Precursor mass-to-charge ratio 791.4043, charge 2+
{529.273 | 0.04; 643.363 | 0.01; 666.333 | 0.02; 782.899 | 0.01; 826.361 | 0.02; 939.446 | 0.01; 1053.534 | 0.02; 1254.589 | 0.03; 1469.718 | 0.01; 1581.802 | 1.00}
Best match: LK[hydroxyisobutyryl]SLDIC[Carbamidomethyl]HPQER [35%]
Measured neutral mass: 1580.794 Da
Explained peaks:
529.273 y4
643.363 b5
666.333 y5
782.899 precursor-NH3++
826.361 y6
939.446 y7
1053.534 b8
1254.589 y10
1581.802 precursor

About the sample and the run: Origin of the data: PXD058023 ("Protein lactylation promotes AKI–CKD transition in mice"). The sample material stems from Mus musculus. Peptides were produced with trypsin as the protease. The peptides were measured on timsTOF Pro. Peaks come from MaxQuant's processed lists, in which most multiply charged fragments are given as 1+.